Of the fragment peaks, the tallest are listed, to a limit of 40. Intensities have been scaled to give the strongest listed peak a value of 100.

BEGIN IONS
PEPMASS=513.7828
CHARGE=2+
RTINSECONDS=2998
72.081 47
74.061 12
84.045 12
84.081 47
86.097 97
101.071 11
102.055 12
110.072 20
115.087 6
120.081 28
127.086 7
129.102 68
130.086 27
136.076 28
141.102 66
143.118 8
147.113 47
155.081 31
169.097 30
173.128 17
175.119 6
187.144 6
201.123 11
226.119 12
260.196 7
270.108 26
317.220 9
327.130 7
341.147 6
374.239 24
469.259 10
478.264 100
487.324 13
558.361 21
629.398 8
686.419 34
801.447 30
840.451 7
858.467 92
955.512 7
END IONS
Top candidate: APGN(deam)GAAIGGLK, secure, 99%
Calculated monoisotopic mass: 1025.5506 Da; Mass error: +0.5 ppm; Bonds covered: 11 of 11; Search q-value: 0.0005; Measured neutral mass: 1025.551 Da; Order taken from the database: none
Explained peaks: imm. K-NH3 (84.081) | imm. L/I (86.097) | int PG-CO (127.086) | y1-H2O+ (129.102) | y1-NH3+ (130.086) | a2+ (141.102) | y1+ (147.113) | int PG (155.081) | b2+ (169.097) | b3+ (226.119) | y2+ (260.196) | int PGN(deam) (270.108) | y3+ (317.220) | int PGN(deam)G (327.130) | b4+ (341.147) | y4+ (374.239) | y11++ (478.264) | y5+ (487.324) | y6+ (558.361) | y7+ (629.398) | y8+ (686.419) | y9+ (801.447) | y10+ (858.467) | y11+ (955.512)

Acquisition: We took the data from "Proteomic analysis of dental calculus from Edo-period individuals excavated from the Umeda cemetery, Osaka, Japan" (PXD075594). The sample: organism: Homo sapiens; material: dental calculus (archaeological). Proteolytic enzyme: trypsin. These are HCD spectra acquired on Q Exactive Plus.